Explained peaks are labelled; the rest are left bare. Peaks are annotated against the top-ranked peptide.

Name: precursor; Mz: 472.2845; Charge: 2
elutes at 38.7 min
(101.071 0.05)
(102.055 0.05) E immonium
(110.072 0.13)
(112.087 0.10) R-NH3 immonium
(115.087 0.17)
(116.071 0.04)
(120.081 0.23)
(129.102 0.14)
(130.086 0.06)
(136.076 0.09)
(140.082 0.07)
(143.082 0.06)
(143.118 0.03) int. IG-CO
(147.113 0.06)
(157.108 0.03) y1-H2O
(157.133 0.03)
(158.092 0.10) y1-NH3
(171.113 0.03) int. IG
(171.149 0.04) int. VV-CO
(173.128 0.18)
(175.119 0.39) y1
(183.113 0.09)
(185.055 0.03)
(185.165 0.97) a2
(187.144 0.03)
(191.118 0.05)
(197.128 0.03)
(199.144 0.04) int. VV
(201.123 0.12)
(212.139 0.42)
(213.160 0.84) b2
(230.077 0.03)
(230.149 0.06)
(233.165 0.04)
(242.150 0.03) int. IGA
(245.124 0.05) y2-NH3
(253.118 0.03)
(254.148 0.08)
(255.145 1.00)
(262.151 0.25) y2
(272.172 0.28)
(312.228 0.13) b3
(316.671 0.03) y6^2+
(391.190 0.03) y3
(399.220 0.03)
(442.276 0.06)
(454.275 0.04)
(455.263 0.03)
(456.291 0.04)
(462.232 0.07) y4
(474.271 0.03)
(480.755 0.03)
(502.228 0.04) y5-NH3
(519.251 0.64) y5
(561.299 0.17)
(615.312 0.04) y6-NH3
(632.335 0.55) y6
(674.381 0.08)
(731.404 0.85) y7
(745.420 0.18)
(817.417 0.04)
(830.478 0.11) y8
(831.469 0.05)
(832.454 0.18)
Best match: IVVIGAESR
Match confidence: secure
PTMs: none; Calculated mass: 942.5498 Da; Matched intensity: 54%; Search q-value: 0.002; Neutral mass: 942.554 Da; Termini: one end was not made by the enzyme

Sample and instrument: The sample was prepared from Drosophila melanogaster. Digest: trypsin. Spectra were acquired by HCD fragmentation; the instrument was Q Exactive.